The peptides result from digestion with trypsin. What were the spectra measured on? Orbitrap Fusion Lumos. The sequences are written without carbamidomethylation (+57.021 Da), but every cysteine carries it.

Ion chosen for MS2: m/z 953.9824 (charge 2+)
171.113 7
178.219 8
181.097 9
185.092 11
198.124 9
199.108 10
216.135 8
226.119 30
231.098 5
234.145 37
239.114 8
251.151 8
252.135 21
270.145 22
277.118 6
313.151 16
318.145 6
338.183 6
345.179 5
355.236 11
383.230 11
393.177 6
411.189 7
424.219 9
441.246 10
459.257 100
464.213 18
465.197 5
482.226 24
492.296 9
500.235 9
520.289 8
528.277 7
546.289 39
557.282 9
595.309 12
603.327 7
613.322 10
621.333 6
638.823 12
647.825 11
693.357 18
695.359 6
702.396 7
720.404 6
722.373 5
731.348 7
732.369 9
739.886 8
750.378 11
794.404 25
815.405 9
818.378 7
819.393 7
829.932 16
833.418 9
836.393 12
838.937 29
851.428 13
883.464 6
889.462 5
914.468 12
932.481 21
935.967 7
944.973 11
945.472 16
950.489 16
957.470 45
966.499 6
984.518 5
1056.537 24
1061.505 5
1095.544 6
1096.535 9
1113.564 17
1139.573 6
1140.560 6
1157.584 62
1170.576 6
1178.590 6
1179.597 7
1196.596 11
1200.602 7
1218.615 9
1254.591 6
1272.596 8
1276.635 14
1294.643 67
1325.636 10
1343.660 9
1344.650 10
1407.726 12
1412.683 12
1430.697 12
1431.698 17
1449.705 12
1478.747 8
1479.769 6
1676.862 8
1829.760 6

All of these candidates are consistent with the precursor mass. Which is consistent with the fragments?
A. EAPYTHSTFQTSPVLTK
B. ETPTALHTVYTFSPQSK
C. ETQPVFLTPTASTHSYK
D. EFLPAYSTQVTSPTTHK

ETPTALHTVYTFSPQSK, labeled B. Per candidate, the matched b and y ions number 1 for A, 23 for B, 4 for C and 2 for D.

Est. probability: 99%
Assigned peaks: 234.15 y2, 459.26 y4, 546.29 y5, 693.36 y6, 794.40 y7, 957.47 y8, 1056.54 y9, 1157.58 y10, 1294.64 y11, 647.83 y11++, 1407.73 y12, 739.89 y13++, 1676.86 y15, 838.94 y15++, 889.46 y16++, 231.10 b2, 500.24 b5, 613.32 b6, 750.38 b7, 851.43 b8, 950.49 b9, 1113.56 b10, 557.28 b10++, 216.14 y2-H2O, 345.18 y3-NH3, 441.25 y4-H2O, 528.28 y5-H2O, 1139.57 y10-H2O, 1140.56 y10-NH3, 1276.64 y11-H2O, 638.82 y11-H2O++, 695.36 y12-H2O++, 829.93 y15-H2O++, 411.19 b4-H2O, 482.23 b5-H2O, 595.31 b6-H2O, 732.37 b7-H2O, 833.42 b8-H2O, 932.48 b9-H2O, 1095.54 b10-H2O, 1196.60 b11-H2O, 1343.66 b12-H2O, 1430.70 b13-H2O, 944.97 prec-H2O++, 945.47 prec-NH3++, 171.11 internal-TP-CO, 181.10 internal-TP-H2O, 185.09 internal-SP, 198.12 internal-PQ-CO, 199.11 internal-TP, 226.12 internal-PQ, 239.11 internal-HT, 251.15 internal-LH, 252.14 internal-PTA-H2O, 270.15 internal-PTA, 313.15 internal-SPQ, 338.18 internal-HTV, 383.23 internal-PTAL, 520.29 internal-PTALH, 621.33 internal-PTALHT, 1431.70 b13-H2O isotope